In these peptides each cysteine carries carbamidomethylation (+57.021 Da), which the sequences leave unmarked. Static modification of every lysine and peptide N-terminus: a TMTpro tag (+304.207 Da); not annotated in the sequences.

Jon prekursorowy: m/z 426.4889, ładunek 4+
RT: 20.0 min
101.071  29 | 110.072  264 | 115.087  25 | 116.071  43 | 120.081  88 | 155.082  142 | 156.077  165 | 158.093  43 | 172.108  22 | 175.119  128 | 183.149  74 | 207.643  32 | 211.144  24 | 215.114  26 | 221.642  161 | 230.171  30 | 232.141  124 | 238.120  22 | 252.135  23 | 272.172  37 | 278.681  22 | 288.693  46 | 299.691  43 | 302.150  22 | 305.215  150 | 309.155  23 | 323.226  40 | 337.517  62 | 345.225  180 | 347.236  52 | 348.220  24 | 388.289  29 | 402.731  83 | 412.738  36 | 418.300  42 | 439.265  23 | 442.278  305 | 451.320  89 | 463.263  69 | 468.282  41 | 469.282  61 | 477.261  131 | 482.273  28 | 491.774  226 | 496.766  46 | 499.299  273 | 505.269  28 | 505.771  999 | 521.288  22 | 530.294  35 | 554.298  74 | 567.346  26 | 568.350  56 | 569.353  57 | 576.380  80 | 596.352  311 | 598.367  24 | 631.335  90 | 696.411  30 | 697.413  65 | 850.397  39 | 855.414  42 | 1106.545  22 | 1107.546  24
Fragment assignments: 110.072 is imm(H), 155.082 is internal-GP, 158.093 is y1-NH3, 175.119 is y1, 183.149 is internal-PL-CO, 211.144 is internal-PL, 215.114 is y2-NH3, 221.642 is b1++, 232.141 is y2, 252.135 is internal-GPP, 299.691 is b2++, 305.215 is tag ion, 309.155 is internal-GPPG, 337.517 is b6+++, 345.225 is y3, 348.220 is b3++, 412.738 is b4++, 442.278 is b1, 477.261 is b5++, 482.273 is y5-NH3, 496.766 is b6-H2O++, 499.299 is y5, 505.771 is b6++, 554.298 is b7++, 596.352 is y6, 631.335 is b9++
Hits:
- HRPEEGPPGPLGR (0.99)
PTMs: only the fixed ones
Elemental formula: C68[13C]7H120N22[15N]2O21
Theoretical neutral mass: 1701.9235 Da
Mass error: +1.7 ppm
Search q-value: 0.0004
Source protein: Phosphatidylinositol 3,4,5-trisphosphate 5-phosphatase 1 (INPP5D, Q92835)
Residues the ladder does not order: none

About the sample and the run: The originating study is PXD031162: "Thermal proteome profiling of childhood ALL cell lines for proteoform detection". The sample was sourced from Homo sapiens. Sample details: material: cells; health: childhood B cell precursor acute lymphoblastic leukemia; extract: soluble protein after heat treatment; fraction: 55. Digestion: trypsin. The instrument in this experiment was Q Exactive HF; ions were fragmented by HCD.